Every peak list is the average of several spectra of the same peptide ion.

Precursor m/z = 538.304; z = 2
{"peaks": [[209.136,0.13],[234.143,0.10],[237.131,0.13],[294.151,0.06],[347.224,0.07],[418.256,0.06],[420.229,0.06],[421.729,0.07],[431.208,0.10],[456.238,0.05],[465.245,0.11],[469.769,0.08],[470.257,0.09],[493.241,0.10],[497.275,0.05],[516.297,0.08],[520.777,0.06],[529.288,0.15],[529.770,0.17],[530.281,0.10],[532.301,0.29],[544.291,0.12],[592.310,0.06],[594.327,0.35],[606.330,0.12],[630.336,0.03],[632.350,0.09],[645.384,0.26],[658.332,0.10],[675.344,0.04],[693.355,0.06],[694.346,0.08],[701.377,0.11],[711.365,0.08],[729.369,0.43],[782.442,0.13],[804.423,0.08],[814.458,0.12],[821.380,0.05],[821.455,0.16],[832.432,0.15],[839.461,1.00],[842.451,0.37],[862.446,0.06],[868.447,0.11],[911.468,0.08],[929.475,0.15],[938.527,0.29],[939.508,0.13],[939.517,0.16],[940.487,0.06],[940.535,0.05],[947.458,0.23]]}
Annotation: 234.143 -> y2 +SK, 347.224 -> y3 +L, 418.256 -> y4 +A, 532.301 -> y6 +GG, 645.384 -> y7 +L, 782.442 -> y8 +H, 839.461 -> y9 +G, 938.527 -> y10 +V, 469.769 -> y10(2+), 237.131 -> b2 +HV, 294.151 -> b3 +G, 431.208 -> b4 +H, 544.291 -> b5 +L, 658.332 -> b7 +GG, 729.369 -> b8 +A, 842.451 -> b9 +L, 421.729 -> b9(2+), 929.475 -> b10 +S, 465.245 -> b10(2+), 821.455 -> y9-18, 711.365 -> b8-18, 911.468 -> b10-18, 456.238 -> b10-18(2+), 209.136 -> a2, 516.297 -> a5, 630.336 -> a7, 701.377 -> a8, 814.458 -> a9, 529.288 -> precursor-18(2+), 939.517 -> y10 iso1, 940.535 -> y10 iso2
What it could be: {"HVGHLGGALSK": "99%"}
Explained intensity: 69%; Cleavages seen: 9 of 10

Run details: The sample was prepared from Zea mays. Dissociation method: CID.